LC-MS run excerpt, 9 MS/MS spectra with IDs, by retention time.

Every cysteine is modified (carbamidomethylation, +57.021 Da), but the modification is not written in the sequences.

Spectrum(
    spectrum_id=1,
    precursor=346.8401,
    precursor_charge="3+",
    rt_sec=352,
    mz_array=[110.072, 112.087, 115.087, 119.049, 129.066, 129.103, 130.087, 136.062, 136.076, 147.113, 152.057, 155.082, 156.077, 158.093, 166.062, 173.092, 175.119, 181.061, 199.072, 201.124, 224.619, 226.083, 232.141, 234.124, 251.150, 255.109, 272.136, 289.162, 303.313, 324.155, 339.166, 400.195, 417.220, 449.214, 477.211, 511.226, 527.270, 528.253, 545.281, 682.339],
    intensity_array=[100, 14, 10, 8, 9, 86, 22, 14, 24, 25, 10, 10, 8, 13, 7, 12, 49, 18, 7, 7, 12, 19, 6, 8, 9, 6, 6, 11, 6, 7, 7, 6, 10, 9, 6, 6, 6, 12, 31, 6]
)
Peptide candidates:
1. QDLHQQNR [0.90]
Fragment annotation:
110.072 H immonium
112.087 R-NH3 immonium
158.093 y(1)-NH3
175.119 y(1)
226.083 b(2)-H2O
251.150 internal LH
272.136 y(2)-NH3
289.162 y(2)
339.166 b(3)-H2O
400.195 y(3)-NH3
417.220 y(3)
477.211 b(4)-NH3
527.270 y(4)-H2O
528.253 y(4)-NH3
545.281 y(4)
682.339 y(5)

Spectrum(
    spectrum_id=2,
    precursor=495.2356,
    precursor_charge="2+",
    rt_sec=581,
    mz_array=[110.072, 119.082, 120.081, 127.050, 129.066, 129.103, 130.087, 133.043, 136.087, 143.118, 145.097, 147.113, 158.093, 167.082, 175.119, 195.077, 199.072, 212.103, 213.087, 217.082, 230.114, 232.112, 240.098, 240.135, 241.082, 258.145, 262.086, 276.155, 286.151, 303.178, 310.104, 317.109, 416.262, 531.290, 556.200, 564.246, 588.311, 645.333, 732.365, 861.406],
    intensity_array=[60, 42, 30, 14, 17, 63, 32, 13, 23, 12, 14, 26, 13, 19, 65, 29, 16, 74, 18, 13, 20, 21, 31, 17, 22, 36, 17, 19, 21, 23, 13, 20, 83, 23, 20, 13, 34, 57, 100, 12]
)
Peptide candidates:
1. QESGGDLQR [0.99]
Fragment annotation:
158.093 y(1)-NH3
175.119 y(1)
199.072 internal ES-H2O
217.082 internal ES
230.114 a(2)
240.098 b(2)-H2O
241.082 b(2)-NH3
286.151 y(2)-NH3
303.178 y(2)
317.109 internal SGGD
416.262 y(3)
531.290 y(4)
556.200 b(6)-H2O
588.311 y(5)
645.333 y(6)
732.365 y(7)
861.406 y(8)

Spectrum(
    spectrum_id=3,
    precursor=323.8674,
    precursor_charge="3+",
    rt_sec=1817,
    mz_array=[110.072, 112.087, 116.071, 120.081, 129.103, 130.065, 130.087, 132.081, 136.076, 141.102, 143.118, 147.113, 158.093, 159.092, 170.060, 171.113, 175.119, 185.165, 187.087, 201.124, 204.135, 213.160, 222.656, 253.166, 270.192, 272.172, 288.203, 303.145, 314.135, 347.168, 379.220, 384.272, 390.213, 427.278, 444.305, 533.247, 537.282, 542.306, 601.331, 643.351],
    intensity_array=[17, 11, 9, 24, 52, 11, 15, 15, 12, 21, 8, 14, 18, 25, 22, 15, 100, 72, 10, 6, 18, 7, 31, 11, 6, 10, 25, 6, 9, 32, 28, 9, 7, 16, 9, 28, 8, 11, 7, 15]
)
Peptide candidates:
1. LVPTDLRR [0.85]
Fragment annotation:
112.087 R-NH3 immonium
158.093 y(1)-NH3
175.119 y(1)
185.165 a(2)
213.160 b(2)
222.656 y(3)^2+
314.135 internal PTD
379.220 y(6)^2+
427.278 y(3)-NH3
444.305 y(3)
542.306 y(4)-NH3
643.351 y(5)-NH3

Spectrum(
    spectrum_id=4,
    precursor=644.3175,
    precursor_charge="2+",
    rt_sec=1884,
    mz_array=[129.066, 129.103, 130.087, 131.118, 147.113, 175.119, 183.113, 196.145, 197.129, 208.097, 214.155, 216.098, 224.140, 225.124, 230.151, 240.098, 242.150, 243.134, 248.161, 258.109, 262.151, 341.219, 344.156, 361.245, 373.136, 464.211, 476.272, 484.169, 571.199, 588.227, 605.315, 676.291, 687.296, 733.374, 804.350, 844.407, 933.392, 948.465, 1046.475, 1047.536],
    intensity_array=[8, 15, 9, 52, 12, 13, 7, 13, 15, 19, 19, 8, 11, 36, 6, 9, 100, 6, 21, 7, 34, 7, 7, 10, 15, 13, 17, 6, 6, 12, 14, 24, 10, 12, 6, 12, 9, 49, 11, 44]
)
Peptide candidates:
1. QLLEQPDSDSR [0.99]
Fragment annotation:
175.119 y(1)
214.155 a(2)
224.140 b(2)-H2O
225.124 b(2)-NH3
242.150 b(2)
262.151 y(2)
464.211 y(4)
676.291 y(6)
804.350 y(7)
933.392 y(8)
1046.475 y(9)

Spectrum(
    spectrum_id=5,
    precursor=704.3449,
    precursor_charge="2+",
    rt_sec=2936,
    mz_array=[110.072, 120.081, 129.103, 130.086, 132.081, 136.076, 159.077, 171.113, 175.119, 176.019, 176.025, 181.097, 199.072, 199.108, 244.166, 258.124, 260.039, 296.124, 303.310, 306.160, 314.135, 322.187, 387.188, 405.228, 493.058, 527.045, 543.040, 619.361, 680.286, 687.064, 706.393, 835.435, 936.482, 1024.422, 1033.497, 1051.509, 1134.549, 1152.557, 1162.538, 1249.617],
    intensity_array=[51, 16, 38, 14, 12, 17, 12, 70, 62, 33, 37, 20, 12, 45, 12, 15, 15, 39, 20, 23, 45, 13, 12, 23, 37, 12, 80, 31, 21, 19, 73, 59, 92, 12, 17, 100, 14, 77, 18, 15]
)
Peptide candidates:
1. ASPTDTESTIVMR [0.99]
Fragment annotation:
159.077 b(2)
171.113 internal PT-CO
175.119 y(1)
181.097 internal PT-H2O
199.108 internal PT
296.124 internal PTD-H2O
306.160 y(2)
314.135 internal PTD
405.228 y(3)
619.361 y(5)
706.393 y(6)
835.435 y(7)
936.482 y(8)
1033.497 y(9)-H2O
1051.509 y(9)
1134.549 y(10)-H2O
1152.557 y(10)
1249.617 y(11)

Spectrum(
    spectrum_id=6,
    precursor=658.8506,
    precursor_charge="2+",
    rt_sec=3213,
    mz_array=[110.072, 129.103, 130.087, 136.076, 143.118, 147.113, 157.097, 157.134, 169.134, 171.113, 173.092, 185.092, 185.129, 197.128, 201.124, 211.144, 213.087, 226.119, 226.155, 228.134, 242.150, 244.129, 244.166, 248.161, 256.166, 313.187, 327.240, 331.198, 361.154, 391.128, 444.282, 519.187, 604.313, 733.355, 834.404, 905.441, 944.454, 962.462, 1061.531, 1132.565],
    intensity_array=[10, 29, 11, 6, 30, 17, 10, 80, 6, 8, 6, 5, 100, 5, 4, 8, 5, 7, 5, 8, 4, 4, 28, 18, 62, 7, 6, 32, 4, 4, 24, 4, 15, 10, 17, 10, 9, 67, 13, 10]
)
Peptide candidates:
1. ALAVGATECISPK [0.99]
Fragment annotation:
129.103 y(1)-H2O
130.087 y(1)-NH3
143.118 internal AV-CO
147.113 y(1)
157.097 internal VG
157.134 a(2)
171.113 internal AV
173.092 internal AT
185.092 internal SP
185.129 b(2)
201.124 internal IS
226.155 y(2)-H2O
228.134 internal AVG
244.166 y(2)
256.166 b(3)
313.187 y(3)-H2O
331.198 y(3)
361.154 internal CIS
391.128 internal TEC
444.282 y(4)
604.313 y(5)
733.355 y(6)
834.404 y(7)
905.441 y(8)
944.454 y(9)-H2O
962.462 y(9)
1061.531 y(10)
1132.565 y(11)

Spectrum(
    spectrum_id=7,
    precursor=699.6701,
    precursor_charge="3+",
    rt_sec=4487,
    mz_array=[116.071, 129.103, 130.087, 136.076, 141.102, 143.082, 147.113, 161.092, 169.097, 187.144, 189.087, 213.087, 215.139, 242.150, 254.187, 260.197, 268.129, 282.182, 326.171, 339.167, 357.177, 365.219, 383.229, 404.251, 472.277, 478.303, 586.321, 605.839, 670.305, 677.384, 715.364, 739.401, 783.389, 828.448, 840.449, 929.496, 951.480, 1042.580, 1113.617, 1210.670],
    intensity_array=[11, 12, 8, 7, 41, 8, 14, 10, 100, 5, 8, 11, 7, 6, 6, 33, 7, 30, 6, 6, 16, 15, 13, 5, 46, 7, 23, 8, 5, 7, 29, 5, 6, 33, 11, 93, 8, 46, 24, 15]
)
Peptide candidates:
1. IQCPNQGCEAVYSSVSGLK [0.90]
Fragment annotation:
129.103 y(1)-H2O
130.087 y(1)-NH3
136.076 Y immonium
147.113 y(1)
242.150 b(2)
260.197 y(2)
404.251 y(4)
677.384 y(7)
840.449 y(8)
Looks chimeric with: STPAITLENPDIK, charge 2, m/z 699.88; its peaks: b(2) 189.087, b(4) 357.177, y(4) 472.277, y(5) 586.321, y(6) 715.364, y(7) 828.448, y(8) 929.496, y(9) 1042.580, y(10) 1113.617, y(11) 1210.670

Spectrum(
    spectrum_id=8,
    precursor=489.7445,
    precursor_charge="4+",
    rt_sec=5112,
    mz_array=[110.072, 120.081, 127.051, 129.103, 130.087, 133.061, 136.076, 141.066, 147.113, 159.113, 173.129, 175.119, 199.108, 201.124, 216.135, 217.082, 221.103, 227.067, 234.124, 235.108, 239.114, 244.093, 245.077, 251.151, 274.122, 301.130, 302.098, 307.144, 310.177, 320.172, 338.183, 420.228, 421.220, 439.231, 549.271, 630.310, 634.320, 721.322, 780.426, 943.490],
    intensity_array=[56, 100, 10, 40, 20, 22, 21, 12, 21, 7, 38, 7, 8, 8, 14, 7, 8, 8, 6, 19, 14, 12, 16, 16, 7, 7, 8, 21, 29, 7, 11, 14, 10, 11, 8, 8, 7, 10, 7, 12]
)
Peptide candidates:
1. DQADFSVLHYAGKVDYK [0.90]
Fragment annotation:
110.072 H immonium
120.081 F immonium
129.103 y(1)-H2O
130.087 y(1)-NH3
136.076 Y immonium
147.113 y(1)
227.067 b(2)-NH3
235.108 internal FS
244.093 b(2)
251.151 internal LH
301.130 internal HY
310.177 y(2)
420.228 internal YAGK
780.426 y(7)
943.490 y(8)

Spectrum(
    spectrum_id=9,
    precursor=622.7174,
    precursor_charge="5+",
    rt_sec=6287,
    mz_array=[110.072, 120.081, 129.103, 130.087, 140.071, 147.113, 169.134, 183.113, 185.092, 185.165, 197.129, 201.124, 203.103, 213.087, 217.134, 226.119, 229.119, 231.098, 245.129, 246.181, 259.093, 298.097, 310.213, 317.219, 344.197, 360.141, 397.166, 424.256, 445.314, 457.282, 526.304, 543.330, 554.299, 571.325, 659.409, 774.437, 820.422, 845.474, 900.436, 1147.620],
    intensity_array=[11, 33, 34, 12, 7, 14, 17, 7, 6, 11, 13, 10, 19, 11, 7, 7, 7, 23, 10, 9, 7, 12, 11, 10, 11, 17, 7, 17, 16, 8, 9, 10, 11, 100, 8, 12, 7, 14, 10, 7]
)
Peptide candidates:
1. FPVLNPATEEVICHVEEGDKADVDKAVK [0.90]
Fragment annotation:
110.072 H immonium
120.081 F immonium
129.103 y(1)-H2O
130.087 y(1)-NH3
147.113 y(1)
169.134 internal PV-CO
197.129 internal PV
201.124 internal EV-CO
203.103 internal TE-CO
213.087 internal TE-H2O
217.134 a(2)
229.119 internal EV
231.098 internal TE
245.129 b(2)
246.181 y(2)
259.093 internal EE
298.097 internal CH
310.213 internal PVL
317.219 y(3)
344.197 b(3)
360.141 internal TEE
397.166 internal CHV
424.256 internal PVLN
445.314 y(4)
457.282 b(4)
543.330 a(5)
554.299 b(5)-NH3
571.325 b(5)
659.409 y(6)
774.437 y(7)
820.422 y(15)^2+
845.474 y(8)
900.436 y(16)^2+

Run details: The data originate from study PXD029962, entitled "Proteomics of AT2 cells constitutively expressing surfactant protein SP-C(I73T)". The analysed material came from Mus musculus. Conditions of this sample: strain: C57BL/6J; material: isolated lung alveolar type 2 cells; genotype: wild type (WT/CreERT). The protein sample was treated with trypsin for digestion. Run on Q Exactive HF, fragmented with HCD.